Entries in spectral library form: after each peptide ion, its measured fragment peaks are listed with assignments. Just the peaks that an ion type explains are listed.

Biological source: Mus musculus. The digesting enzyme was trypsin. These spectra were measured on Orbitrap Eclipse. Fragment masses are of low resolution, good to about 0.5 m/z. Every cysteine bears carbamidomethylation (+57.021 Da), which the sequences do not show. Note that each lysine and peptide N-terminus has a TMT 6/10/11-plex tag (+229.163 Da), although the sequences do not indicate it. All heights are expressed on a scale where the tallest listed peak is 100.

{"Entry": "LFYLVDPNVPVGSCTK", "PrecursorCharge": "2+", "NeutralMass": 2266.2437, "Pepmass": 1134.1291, "mz": [315.26, 343.32, 376.25, 462.18, 477.22, 490.28, 491.32, 625.34, 637.31, 653.41, 724.30, 766.47, 865.58, 959.49, 977.47, 980.58, 1077.56, 1191.65, 1287.69], "ab": [46, 97, 22, 25, 15, 100, 37, 29, 18, 85, 11, 61, 9, 9, 86, 57, 10, 9, 28], "label": ["a1", "b1", "y1", "a2", "y2", "b2", "b2 13C", "a3", "y3", "b3", "y4", "b4", "b5", "y7-18", "y7", "b6", "b7", "b8", "y10"]}
Assignment confidence: 99%

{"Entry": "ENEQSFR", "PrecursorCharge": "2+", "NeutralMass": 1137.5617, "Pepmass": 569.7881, "mz": [305.17, 322.31, 331.23, 359.21, 409.19, 473.31, 561.07, 574.32, 602.33, 666.35, 730.43, 780.38, 799.34, 817.40, 964.47], "ab": [39, 22, 27, 45, 21, 46, 85, 43, 95, 18, 100, 65, 48, 95, 37], "label": ["y2-17", "y2", "a1", "b1", "y3", "b2", "p-18^2", "a3", "b3", "y5", "b4", "y6", "b5-18", "b5", "b6"]}
Assignment confidence: 99%

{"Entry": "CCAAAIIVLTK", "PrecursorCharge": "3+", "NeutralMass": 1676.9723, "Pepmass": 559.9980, "mz": [311.16, 346.74, 376.28, 377.25, 382.28, 438.94, 477.35, 478.43, 495.55, 550.26, 572.38, 590.44, 591.57, 621.32, 689.55, 692.29, 693.45, 763.33, 764.45, 802.53, 876.45, 877.54, 989.50, 990.50], "ab": [9, 17, 40, 7, 19, 10, 67, 13, 4, 4, 5, 53, 9, 11, 34, 32, 9, 100, 33, 10, 72, 25, 19, 8], "label": ["b3^2", "b4^2", "y1", "y1 13C", "b5^2", "b6^2", "y2", "y2 13C", "b7^2", "b2", "y3-18", "y3", "y3 13C", "b3", "y4", "b4", "b4 13C", "b5", "b5 13C", "y5", "b6", "b6 13C", "b7", "b7 13C"]}
Assignment confidence: 99%

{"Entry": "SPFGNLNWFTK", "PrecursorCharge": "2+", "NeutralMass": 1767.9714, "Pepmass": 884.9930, "mz": [289.24, 317.22, 376.30, 459.26, 477.32, 600.43, 618.23, 624.35, 732.23, 810.44, 845.49, 924.40, 959.57], "ab": [80, 86, 100, 28, 88, 39, 68, 50, 47, 30, 29, 46, 95], "label": ["a1", "b1", "y1", "y2-18", "y2", "b4-18", "b4", "y3", "b5", "y4", "b6", "y5", "b7"]}
Assignment confidence: 99%

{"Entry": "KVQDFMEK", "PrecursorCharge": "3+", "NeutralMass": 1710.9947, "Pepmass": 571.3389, "mz": [294.40, 343.91, 376.32, 407.93, 465.54, 505.32, 538.99, 565.65, 587.31, 604.45, 636.38, 668.99, 783.43, 784.59, 898.46, 929.51, 930.51, 1026.49, 1125.60], "ab": [14, 13, 20, 15, 100, 19, 24, 14, 6, 12, 14, 10, 29, 13, 13, 10, 7, 7, 10], "label": ["b1^2", "b2^2", "y1", "b3^2", "b4^2", "y2", "b5^2", "p-18^3", "b1", "b6^2", "y3", "b7^2", "y4", "y4 13C", "y5", "b4", "b4 13C", "y6", "y7"]}
Assignment confidence: 99%